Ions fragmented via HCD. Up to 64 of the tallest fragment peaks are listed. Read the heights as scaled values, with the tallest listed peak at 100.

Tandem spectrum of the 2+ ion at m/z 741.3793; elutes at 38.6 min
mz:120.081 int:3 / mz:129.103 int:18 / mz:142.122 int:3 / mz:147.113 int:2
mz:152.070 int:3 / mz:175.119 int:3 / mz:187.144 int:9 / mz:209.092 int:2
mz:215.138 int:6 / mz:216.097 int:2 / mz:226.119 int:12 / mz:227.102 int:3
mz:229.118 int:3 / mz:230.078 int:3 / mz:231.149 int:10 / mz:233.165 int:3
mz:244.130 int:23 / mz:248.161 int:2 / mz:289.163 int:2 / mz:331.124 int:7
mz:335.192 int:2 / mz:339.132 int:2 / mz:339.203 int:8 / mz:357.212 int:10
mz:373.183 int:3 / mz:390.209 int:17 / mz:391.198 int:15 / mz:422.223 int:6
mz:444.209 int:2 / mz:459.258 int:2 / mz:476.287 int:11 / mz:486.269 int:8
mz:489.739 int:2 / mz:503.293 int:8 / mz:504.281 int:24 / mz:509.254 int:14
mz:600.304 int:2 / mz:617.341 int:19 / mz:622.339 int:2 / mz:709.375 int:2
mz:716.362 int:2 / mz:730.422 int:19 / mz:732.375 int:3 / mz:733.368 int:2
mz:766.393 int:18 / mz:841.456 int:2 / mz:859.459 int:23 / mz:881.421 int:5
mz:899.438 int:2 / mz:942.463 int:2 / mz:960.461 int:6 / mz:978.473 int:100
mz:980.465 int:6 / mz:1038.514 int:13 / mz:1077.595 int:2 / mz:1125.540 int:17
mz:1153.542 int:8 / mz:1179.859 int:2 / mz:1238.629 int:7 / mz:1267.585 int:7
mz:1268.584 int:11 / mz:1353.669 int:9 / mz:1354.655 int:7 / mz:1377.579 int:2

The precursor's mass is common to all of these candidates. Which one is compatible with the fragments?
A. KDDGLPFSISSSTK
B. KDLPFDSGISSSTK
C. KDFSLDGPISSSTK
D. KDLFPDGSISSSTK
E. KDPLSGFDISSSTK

Option D.

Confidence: 0.99
Identified fragments:
147.113: y1+
248.161: y2+
335.192: y3+
422.223: y4+
509.254: y5+
622.339: y6+
709.375: y7+
766.393: y8+
881.421: y9+
978.473: y10+
489.739: y10++
1125.540: y11+
1238.629: y12+
244.130: b2+
357.212: b3+
504.281: b4+
716.362: b6+
129.103: y1-H2O+
960.461: y10-H2O+
226.119: b2-H2O+
227.102: b2-NH3+
339.203: b3-H2O+
486.269: b4-H2O+
476.287: a4+
732.375: precursor-H2O++
229.118: int(DL)
120.081: immonium F